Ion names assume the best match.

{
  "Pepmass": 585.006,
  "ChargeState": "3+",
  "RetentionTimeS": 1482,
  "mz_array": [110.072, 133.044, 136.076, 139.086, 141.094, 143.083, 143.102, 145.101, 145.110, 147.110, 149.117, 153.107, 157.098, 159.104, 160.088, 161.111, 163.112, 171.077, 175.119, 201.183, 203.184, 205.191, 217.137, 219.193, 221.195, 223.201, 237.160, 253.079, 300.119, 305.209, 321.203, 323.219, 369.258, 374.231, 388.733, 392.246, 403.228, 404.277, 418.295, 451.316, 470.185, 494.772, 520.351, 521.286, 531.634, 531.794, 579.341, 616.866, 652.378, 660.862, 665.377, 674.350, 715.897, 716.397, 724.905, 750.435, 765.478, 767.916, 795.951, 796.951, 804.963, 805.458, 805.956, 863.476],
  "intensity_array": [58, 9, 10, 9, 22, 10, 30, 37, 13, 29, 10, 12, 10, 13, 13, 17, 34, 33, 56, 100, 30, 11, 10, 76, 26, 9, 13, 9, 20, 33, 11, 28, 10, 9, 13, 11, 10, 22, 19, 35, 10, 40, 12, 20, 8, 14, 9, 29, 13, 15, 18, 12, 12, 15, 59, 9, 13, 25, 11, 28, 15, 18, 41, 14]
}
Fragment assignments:
mz,ion
494.772,b6 2+
451.316,y1
616.866,y8 2+
521.286,b2
863.476,y5-NH3
388.733,b4 2+
765.478,y4
392.246,b1
374.231,y4-H2O 2+
579.341,prec-NH3 3+
Putative IDs: {"(itraq8)-SEVRPDLSNK(itraq8)": "low"}

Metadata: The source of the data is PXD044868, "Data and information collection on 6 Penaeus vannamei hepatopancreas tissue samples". Biological source: Penaeus vannamei. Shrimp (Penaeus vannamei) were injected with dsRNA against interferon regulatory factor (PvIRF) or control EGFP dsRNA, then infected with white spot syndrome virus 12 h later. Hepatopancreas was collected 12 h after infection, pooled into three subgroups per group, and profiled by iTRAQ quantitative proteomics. Sample details: material: hepatopancreas; treatment: white spot syndrome virus infection; time: 12 h post infection. Digestion was done with trypsin. What were the spectra measured on? Q Exactive HF.